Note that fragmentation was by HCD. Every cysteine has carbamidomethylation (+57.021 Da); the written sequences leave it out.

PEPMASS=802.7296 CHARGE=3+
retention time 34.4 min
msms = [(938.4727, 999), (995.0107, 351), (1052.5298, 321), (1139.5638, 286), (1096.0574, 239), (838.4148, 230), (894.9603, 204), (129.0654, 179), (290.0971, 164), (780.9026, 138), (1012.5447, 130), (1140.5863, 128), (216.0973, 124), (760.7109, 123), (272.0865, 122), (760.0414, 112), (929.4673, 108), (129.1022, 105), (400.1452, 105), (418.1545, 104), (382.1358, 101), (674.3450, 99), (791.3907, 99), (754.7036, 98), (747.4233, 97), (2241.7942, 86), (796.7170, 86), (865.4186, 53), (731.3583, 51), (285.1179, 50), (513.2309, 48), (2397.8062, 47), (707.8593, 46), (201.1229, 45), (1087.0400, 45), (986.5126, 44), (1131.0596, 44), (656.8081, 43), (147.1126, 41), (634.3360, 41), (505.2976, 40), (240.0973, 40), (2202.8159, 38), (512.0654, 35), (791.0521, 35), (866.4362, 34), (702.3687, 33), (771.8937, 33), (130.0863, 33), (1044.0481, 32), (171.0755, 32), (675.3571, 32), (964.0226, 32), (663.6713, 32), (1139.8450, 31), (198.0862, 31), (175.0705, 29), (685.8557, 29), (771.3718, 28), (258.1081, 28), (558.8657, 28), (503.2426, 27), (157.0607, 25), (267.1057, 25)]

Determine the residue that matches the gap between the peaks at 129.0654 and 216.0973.
Subtraction gives 87.0319, which matches the residue mass of serine (S) (87.0320).

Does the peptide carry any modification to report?
No, none.

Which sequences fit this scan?
GASSDISLDEQYKHQLEETKK [confident, 99%]

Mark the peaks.
147.1126 [y1 +K] | 505.2976 [y4 +ETK] | 634.3360 [y5 +E] | 747.4233 [y6 +L] | 1012.5447 [y8 +HQ] | 780.9026 [y12++] | 838.4148 [y13++ +D] | 894.9603 [y14++ +L] | 938.4727 [y15++ +S] | 995.0107 [y16++ +I] | 1052.5298 [y17++ +D] | 1096.0574 [y18++ +S] | 1139.5638 [y19++ +S] | 760.0414 [y19+++] | 129.0654 [b2 +GA] | 216.0973 [b3 +S] | 418.1545 [b5 +SD] | 731.3583 [b8 +ISL] | 129.1022 [y1-H2O] | 130.0863 [y1-NH3] | 707.8593 [y11-NH3++] | 771.8937 [y12-H2O++] | 929.4673 [y15-H2O++] | 986.5126 [y16-NH3++] | 1087.0400 [y18-H2O++] | 1131.0596 [y19-NH3++] | 198.0862 [b3-H2O] | 285.1179 [b4-H2O] | 400.1452 [b5-H2O] | 513.2309 [b6-H2O] | 796.7170 [prec-H2O+++] | 157.0607 [SS-H2O internal] | 175.0705 [SS internal] | 201.1229 [IS internal] | 240.0973 [EQ-H2O internal] | 258.1081 [EQ internal] | 272.0865 [SSD-H2O internal] | 290.0971 [SSD internal]